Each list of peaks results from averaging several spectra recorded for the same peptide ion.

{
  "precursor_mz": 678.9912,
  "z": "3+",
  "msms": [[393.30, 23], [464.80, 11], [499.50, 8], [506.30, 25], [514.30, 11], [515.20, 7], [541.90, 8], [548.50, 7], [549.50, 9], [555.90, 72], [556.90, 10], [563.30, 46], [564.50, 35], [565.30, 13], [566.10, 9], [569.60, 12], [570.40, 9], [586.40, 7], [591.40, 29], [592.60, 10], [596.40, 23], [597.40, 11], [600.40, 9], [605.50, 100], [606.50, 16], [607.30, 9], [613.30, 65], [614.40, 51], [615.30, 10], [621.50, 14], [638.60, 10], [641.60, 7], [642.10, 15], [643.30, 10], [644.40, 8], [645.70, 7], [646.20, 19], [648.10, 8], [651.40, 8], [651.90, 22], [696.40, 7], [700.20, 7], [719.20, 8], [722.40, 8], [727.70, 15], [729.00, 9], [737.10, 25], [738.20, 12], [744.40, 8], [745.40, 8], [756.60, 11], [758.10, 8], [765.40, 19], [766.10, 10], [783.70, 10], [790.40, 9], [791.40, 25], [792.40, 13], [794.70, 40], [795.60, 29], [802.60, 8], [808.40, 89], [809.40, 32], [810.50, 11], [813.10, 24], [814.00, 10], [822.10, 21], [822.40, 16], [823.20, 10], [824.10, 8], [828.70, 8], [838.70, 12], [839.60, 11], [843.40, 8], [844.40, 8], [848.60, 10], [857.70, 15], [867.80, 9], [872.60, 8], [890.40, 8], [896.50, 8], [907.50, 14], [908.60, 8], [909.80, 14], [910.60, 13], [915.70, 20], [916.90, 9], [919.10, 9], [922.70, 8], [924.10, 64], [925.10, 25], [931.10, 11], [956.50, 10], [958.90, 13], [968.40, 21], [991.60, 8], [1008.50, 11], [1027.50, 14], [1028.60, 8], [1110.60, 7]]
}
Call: VVGDHMGM(ox)LATVMNGLAM(ox)R (0.65) / VVGDHM(ox)GMLATVMNGLAM(ox)R (0.30)
The doubt is over which residue is modified.
Protein's organism: Escherichia coli
Annotation under the best match: b12-H2O++ at 605.50 | y7 at 808.40 | y15+++ or b11-H2O++ at 555.90 | y17+++ at 613.30 | y5 at 563.30 | y7 iso1 at 809.40 | b14++ at 737.10 | y4 at 506.30 | y3 at 393.30 | y18++ at 968.40 | b16++ at 822.10 | b15++ at 765.40 | b17++ at 857.70 | y8 at 907.50 | b10 at 1027.50 | b18++ at 931.10 | y9 at 1008.50 | b10++ at 514.30 | b9 at 956.50 | y17++ at 919.10 | b8 at 843.40 | y16++ or y8-NH3 at 890.40 | b10 iso1 at 1028.60 | y8 iso1 at 908.60 | b7 at 696.40 | b11-H2O at 1110.60

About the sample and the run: Material from Escherichia coli was analysed. Spectra were acquired by CID fragmentation. Low-resolution MS/MS; allow 0.5 m/z on fragment masses.